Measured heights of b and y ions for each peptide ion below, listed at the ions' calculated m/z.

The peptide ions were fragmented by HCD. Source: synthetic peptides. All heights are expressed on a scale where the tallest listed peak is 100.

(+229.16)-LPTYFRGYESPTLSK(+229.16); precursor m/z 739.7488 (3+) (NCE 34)
- {343.25, 100%} "b1"
- {376.28, 57%} "y1"
- {440.31, 3%} "b2"
- {463.31, 42%} "y2"
- {504.30, 11%} "b6++"
- {532.81, 3%} "b7++"
- {541.35, 9%} "b3"
- {576.39, 20%} "y3"
- {677.44, 19%} "y4"
- {678.86, 9%} "b9++"
- {704.42, 20%} "b4"
- {722.38, 7%} "b10++"
- {757.41, 3%} "y11++"
- {774.49, 38%} "y5"
- {821.43, 5%} "b12++"
- {851.49, 11%} "b5"
- {861.52, 28%} "y6"
- {921.49, 3%} "b14++"
- {938.00, 76%} "y14++"
- {990.57, 15%} "y7"
- {1153.63, 4%} "y8"
- {1210.65, 18%} "y9"
- {1356.71, 6%} "b9"

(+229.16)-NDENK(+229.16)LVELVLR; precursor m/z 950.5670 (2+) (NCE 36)
- {175.12, 82%} "y1"
- {288.20, 12%} "y2"
- {344.21, 21%} "b1"
- {387.27, 14%} "y3"
- {459.24, 57%} "b2"
- {500.36, 61%} "y4"
- {586.84, 18%} "b6++"
- {588.28, 17%} "b3"
- {629.40, 14%} "y5"
- {636.37, 29%} "b7++"
- {656.93, 28%} "y9++"
- {700.89, 89%} "b8++"
- {702.33, 9%} "b4"
- {721.45, 77%} "y10++"
- {728.47, 16%} "y6"
- {757.43, 100%} "b9++"
- {778.96, 16%} "y11++"
- {806.97, 70%} "b10++"
- {841.55, 20%} "y7"
- {863.51, 27%} "b11++"
- {1059.58, 16%} "b5"
- {1172.67, 16%} "b6"
- {1198.81, 11%} "y8"
- {1271.74, 19%} "b7"
- {1312.85, 20%} "y9"
- {1400.78, 33%} "b8"
- {1441.89, 28%} "y10"
- {1513.86, 14%} "b9"
- {1556.92, 10%} "y11"
- {1612.93, 10%} "b10"
- {1726.02, 21%} "b11"

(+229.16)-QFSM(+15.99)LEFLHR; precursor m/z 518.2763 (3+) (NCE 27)
- {120.08, 17%} "imm. F"
- {156.59, 4%} "y2++"
- {175.12, 23%} "y1"
- {213.13, 2%} "y3++"
- {286.67, 15%} "y4++"
- {312.18, 26%} "y2"
- {351.19, 7%} "y5++"
- {358.23, 10%} "b1"
- {407.73, 14%} "y6++"
- {425.26, 38%} "y3"
- {481.25, 10%} "y7++"
- {505.30, 28%} "b2"
- {524.77, 4%} "y8++"
- {572.33, 100%} "y4"
- {592.33, 22%} "b3"
- {689.85, 5%} "b9++"
- {701.37, 59%} "y5"
- {739.36, 61%} "b4"
- {814.46, 28%} "y6"
- {852.45, 15%} "b5"
- {981.49, 9%} "b6"
- {1128.56, 2%} "b7"
- {1241.64, 2%} "b8"

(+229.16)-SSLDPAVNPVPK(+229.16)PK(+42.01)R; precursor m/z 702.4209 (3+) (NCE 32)
- {175.12, 6%} "y1"
- {317.20, 3%} "b1"
- {404.23, 3%} "b2"
- {442.28, 5%} "y3"
- {448.80, 17%} "y5++"
- {517.32, 4%} "b3"
- {546.86, 23%} "y7++"
- {603.88, 17%} "y8++"
- {632.35, 100%} "b4"
- {653.41, 7%} "y9++"
- {688.93, 1%} "y10++"
- {737.46, 83%} "y11++"
- {794.97, 1%} "y12++"
- {800.44, 37%} "b6"
- {832.49, 3%} "b12++"
- {851.51, 1%} "y13++"
- {895.03, 2%} "y14++"
- {896.59, 50%} "y5"
- {899.50, 13%} "b7"
- {966.07, 4%} "b14++"
- {995.66, 3%} "y6"
- {1013.55, 18%} "b8"
- {1092.71, 21%} "y7"
- {1206.75, 9%} "y8"
- {1209.67, 1%} "b10"

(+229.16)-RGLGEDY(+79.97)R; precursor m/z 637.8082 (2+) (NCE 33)
- {175.12, 11%} "y1"
- {386.27, 7%} "b1"
- {418.15, 100%} "y2"
- {429.24, 4%} "b6++"
- {533.18, 5%} "y3"
- {556.38, 3%} "b3"
- {719.24, 3%} "y5"
- {742.44, 5%} "b5"
- {857.47, 67%} "b6"
- {889.35, 9%} "y7"
- {1100.50, 3%} "b7"

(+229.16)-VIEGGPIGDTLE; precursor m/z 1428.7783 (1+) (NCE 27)
- {329.24, 10%} "b1"
- {442.32, 16%} "b2"
- {571.37, 42%} "b3"
- {628.39, 18%} "b4"
- {685.41, 27%} "b5"
- {744.38, 12%} "y7"
- {782.46, 4%} "b6"
- {801.40, 7%} "y8"
- {858.42, 7%} "y9"
- {895.55, 56%} "b7"
- {952.57, 17%} "b8"
- {987.46, 7%} "y10"
- {1067.59, 100%} "b9"
- {1100.55, 12%} "y11"
- {1168.64, 32%} "b10"
- {1281.73, 60%} "b11"

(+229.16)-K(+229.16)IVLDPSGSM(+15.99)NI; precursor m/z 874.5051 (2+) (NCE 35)
- {246.14, 13%} "y2"
- {393.18, 10%} "y3"
- {562.88, 6%} "b6++"
- {587.43, 42%} "b1"
- {606.39, 13%} "b7++"
- {634.90, 19%} "b8++"
- {678.42, 42%} "b9++"
- {700.51, 32%} "b2"
- {721.32, 19%} "y7"
- {751.94, 10%} "b10++"
- {799.58, 35%} "b3"
- {808.96, 6%} "b11++"
- {912.66, 23%} "b4"
- {1027.69, 100%} "b5"
- {1211.78, 3%} "b7"
- {1268.80, 3%} "b8"
- {1355.83, 3%} "b9"

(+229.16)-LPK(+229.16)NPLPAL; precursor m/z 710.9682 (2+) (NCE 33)
- {300.19, 17%} "y3"
- {343.25, 20%} "b1"
- {456.31, 14%} "b4++"
- {504.83, 9%} "b5++"
- {510.33, 1%} "y5"
- {539.84, 1%} "y8++"
- {561.38, 100%} "b6++"
- {609.90, 2%} "b7++"
- {645.42, 14%} "b8++"
- {797.56, 1%} "b3"
- {911.61, 4%} "b4"
- {1078.68, 11%} "y8"
- {1121.74, 8%} "b6"